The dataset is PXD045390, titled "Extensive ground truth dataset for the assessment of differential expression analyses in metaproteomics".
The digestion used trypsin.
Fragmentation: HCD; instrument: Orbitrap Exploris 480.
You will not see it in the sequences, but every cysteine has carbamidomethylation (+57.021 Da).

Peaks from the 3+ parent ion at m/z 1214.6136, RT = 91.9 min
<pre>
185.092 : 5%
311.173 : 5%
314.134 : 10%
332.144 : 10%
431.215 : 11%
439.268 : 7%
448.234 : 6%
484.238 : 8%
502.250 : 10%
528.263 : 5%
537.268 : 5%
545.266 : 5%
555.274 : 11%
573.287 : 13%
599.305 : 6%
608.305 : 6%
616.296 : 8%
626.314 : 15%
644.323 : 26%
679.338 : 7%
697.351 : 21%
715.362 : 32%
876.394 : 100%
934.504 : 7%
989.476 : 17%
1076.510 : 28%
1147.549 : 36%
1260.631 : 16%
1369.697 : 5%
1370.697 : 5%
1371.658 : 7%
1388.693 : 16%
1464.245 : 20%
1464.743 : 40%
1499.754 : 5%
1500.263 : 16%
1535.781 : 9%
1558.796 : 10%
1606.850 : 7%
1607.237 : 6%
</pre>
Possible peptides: {"TTEVAAAAPAAAKPQQAASAGGYGIQIASLPSEDEATK": "90%"}
Formula: C156H253N43O57 | Calculated monoisotopic mass: 3640.8220 Da | Mass error: -0.8 ppm | Share of listed intensity explained: 86% | Residues the ladder does not order: T1-E3, P9-Y23, G24-I25, P31-D34, E35-K38
Ions assigned: 185.092 = b2-H2O | 311.173 = int. AAAP | 314.134 = b3-H2O | 332.144 = b3 | 431.215 = b4 | 439.268 = int. PAAAK | 448.234 = y4 | 484.238 = b5-H2O | 502.250 = b5 | 555.274 = b6-H2O | 573.287 = b6 | 626.314 = b7-H2O | 644.323 = b7 | 697.351 = b8-H2O | 715.362 = b8 | 876.394 = y8 | 989.476 = y9 | 1076.510 = y10 | 1147.549 = y11 | 1260.631 = y12 | 1371.658 = y13-NH3 | 1388.693 = y13 | 1464.245 = y30 2+ | 1464.743 = y30 2+ 13C | 1499.754 = y31 2+ | 1500.263 = y31 2+ 13C | 1558.796 = y15